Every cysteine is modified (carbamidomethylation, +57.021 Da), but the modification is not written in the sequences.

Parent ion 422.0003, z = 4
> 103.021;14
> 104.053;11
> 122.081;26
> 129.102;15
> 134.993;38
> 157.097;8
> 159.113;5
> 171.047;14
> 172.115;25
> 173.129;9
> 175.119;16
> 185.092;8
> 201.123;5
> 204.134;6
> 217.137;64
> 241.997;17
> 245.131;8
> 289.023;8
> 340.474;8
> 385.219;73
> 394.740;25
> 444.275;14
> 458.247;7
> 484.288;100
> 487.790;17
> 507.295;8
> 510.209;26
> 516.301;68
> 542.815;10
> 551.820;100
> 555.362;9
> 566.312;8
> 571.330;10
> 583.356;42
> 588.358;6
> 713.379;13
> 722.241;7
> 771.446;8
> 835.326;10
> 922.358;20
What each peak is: 551.820 = y11++, 484.288 = b4, 385.219 = b3, 516.301 = y10++, 583.356 = b5, 394.740 = y7++, 487.790 = y9++, 175.119 = y1, 444.275 = y8++, 542.815 = y11-H2O++, 571.330 = y5-NH3, 173.129 = int VT-CO, 555.362 = a5, 771.446 = y7-NH3, 507.295 = y10-H2O++, 458.247 = y4-NH3, 588.358 = y5, 201.123 = int VT
First choice: RLDVVAGSVTVLSGRR
Confidence in the match: confident
Modified residues: none
Error: -1.4 ppm
Matched intensity: 59%
Bond coverage: 9 of 15
Source protein: EMILIN-1 (EMILIN1, Q9Y6C2)
Residues: 368-383
Observed mass: 1683.972 Da

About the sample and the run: The sample material stems from Homo sapiens. Conditions of this sample: run type: fraction series; material: ureter tissue; clinical group: healthy; extract: whole tissue protein extract, OFFGel isoelectric focusing prefractionation, tryptic digest; method: Q Exactive, 120 min reversed-phase gradient, DDA; fraction: OFFGel fraction 2. The peptides result from digestion with trypsin. Spectra were acquired by HCD fragmentation.